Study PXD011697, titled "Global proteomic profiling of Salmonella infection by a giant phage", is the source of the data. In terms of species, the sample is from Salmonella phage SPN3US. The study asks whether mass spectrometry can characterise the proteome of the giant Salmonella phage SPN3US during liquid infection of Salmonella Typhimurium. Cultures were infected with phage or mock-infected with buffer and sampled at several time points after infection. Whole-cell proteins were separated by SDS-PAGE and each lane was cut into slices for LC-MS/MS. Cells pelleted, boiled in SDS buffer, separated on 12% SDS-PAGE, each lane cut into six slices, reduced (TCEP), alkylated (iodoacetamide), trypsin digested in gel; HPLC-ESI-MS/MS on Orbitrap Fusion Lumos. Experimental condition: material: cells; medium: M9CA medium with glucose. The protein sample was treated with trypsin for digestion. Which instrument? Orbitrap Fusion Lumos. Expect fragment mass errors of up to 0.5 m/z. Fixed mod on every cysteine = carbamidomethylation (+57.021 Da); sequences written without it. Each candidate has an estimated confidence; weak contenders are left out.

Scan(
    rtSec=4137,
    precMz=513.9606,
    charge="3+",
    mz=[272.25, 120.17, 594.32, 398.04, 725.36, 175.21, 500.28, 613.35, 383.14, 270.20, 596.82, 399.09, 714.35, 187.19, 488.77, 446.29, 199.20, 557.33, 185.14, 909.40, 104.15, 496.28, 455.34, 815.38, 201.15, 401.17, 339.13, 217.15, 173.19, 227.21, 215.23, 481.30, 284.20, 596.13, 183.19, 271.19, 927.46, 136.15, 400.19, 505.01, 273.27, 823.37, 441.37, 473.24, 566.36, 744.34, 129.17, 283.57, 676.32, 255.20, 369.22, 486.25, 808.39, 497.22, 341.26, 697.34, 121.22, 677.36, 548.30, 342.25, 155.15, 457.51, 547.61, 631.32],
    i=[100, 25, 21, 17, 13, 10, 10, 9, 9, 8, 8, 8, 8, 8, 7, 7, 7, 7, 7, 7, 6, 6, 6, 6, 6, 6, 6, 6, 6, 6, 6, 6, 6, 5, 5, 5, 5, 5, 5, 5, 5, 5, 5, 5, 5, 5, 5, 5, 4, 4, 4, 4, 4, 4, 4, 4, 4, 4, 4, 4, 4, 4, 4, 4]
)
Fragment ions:
272.25,y2
594.32,b6
725.36,b7
175.21,y1
500.28,y4
613.35,y5
714.35,y6
815.38,y7
481.30,b5
927.46,b9
808.39,b8-H2O
Leading candidate: GGRPLLMTTLIDPR 99%
Modifications: none
Share of listed intensity explained: 37%
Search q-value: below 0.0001
Neutral mass: 1538.860 Da
Stretches of unproven order: G1-L5, I11-D12